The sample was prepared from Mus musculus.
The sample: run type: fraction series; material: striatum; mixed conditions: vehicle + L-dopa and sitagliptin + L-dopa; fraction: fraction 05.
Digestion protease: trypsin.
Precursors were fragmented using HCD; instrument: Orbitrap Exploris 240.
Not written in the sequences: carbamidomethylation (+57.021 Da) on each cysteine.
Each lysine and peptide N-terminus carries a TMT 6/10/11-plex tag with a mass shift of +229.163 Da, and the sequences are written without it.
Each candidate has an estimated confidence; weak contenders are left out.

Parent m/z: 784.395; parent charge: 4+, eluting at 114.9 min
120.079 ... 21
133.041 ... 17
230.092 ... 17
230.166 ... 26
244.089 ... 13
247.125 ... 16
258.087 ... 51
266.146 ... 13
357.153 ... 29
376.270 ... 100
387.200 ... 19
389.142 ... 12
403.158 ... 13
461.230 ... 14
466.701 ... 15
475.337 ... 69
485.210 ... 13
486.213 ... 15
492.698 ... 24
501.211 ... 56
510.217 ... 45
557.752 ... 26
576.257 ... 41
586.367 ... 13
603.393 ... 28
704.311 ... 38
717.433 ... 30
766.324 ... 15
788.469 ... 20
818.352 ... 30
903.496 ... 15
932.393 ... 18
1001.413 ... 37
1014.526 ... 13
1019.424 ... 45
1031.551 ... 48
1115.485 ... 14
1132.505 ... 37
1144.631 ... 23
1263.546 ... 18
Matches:
  ACDQNNSIMVECLLLLGADANQVK | 99%
PTMs: only the fixed ones; Monoisotopic mass: 3133.5976 Da; Cleavages seen: 16 of 23; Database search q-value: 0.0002; Neutral mass: 3133.551 Da; Order not fixed by the main ion series: A1-C2, V10-L15, G17-A18
Fragment annotation: {"376.270": "y1", "475.337": "y2", "603.393": "y3", "717.433": "y4", "788.469": "y5", "903.496": "y6", "1031.551": "y8", "1144.631": "y9", "461.230": "b2", "576.257": "b3", "704.311": "b4", "818.352": "b5", "932.393": "b6", "1019.424": "b7", "1132.505": "b8", "1263.546": "b9", "586.367": "y3-NH3", "1014.526": "y8-NH3", "1001.413": "b7-H2O", "1115.485": "b8-NH3", "244.089": "int DQ", "387.200": "int CLL", "389.142": "int VEC", "403.158": "int ECL", "133.041": "immonium C(cam)", "230.166": "intact tag"}